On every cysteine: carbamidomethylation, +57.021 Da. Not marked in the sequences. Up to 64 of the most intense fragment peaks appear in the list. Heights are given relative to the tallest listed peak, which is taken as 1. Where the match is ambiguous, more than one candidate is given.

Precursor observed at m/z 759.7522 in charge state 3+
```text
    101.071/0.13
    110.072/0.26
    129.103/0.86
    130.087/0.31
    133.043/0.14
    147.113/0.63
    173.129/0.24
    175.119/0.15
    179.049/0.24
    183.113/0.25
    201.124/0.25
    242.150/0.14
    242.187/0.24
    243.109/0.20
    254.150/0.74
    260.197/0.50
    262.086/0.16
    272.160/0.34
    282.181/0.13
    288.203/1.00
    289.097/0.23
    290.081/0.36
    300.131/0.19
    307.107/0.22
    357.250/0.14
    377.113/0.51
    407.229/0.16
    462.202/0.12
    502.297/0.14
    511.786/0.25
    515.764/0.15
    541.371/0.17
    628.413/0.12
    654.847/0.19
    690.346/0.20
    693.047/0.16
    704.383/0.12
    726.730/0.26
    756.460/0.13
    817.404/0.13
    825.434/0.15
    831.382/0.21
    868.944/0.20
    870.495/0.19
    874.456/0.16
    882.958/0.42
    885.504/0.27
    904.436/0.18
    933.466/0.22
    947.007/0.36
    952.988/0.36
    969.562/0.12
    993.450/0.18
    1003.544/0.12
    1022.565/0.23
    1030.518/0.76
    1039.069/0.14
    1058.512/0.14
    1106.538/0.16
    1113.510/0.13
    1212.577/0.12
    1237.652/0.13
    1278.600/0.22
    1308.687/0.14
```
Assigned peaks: 147.11 (y1), 260.20 (y2), 541.37 (y5), 756.46 (y7), 885.50 (y8), 1022.57 (y9), 511.79 (y9^2+), 1237.65 (y11), 1308.69 (y12), 654.85 (y12^2+), 704.38 (y13^2+), 882.96 (y16^2+), 947.01 (y17^2+), 1003.54 (y18^2+), 1039.07 (y19^2+), 693.05 (y19^3+), 726.73 (y20^3+), 201.12 (b2), 272.16 (b3), 870.50 (b8), 969.56 (b9), 825.43 (b15^2+), 868.94 (b16^2+), 952.99 (b18^2+), 129.10 (y1-H2O), 130.09 (y1-NH3), 242.19 (y2-H2O), 183.11 (b2-H2O), 254.15 (b3-H2O), 173.13 (a2), 282.18 (int(PAI)), 101.07 (imm. Q), 110.07 (imm. H)
Suggested sequence: VTALKDELVASQHEQSPAIIK
Conf.: 0.99
PTMs: none
Monoisotopic mass: 2276.2376 Da
Error: -1.2 ppm
Matched intensity: 56%
Bonds covered: 16 of 20
Neutral mass: 2276.235 Da

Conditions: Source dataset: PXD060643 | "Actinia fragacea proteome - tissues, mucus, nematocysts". organism=Actinia fragacea. Sample details: extract: SDT buffer protein extract, trypsin digest. Enzyme: trypsin. Setup: Q Exactive HF, HCD.